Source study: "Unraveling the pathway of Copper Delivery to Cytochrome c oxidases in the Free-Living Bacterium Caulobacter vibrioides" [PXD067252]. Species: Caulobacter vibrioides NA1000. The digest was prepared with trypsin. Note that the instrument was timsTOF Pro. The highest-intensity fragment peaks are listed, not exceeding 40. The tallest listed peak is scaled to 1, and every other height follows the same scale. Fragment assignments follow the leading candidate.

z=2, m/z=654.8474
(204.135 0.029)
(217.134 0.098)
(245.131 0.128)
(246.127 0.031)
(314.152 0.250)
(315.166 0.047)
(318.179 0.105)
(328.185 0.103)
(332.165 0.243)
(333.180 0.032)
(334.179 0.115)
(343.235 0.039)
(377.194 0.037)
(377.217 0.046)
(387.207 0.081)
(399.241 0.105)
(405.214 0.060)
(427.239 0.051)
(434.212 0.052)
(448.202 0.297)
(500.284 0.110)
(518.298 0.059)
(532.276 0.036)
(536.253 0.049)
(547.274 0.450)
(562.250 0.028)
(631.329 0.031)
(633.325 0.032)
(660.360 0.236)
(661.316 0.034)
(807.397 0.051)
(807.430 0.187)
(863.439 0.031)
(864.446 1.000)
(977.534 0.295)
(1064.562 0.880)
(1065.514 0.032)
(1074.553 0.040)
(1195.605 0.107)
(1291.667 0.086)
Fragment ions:
y2	204.14
a2	217.13
b2	245.13
b3-H2O	314.15
y3-H2O	315.17
b3	332.17
y3	333.18
int SIGF	405.21
b4-H2O	427.24
y4	448.20
y5	547.27
b6-H2O	631.33
y6	660.36
y7	807.43
y8	864.45
y9	977.53
y10	1064.56
y11	1195.61
Candidate peptides:
  LMSIGFIVDEGK (confidence 0.99)
Modifications: none
Monoisotopic mass: 1307.6795 Da
Mass error: +0.6 ppm
Share of listed intensity explained: 77%
From protein: Iron-sulfur cluster carrier protein (CCNA_02180, A0A0H3CBE0)
Residues: 187-198
Taxon: Caulobacter vibrioides
Residues the ladder does not order: G11-K12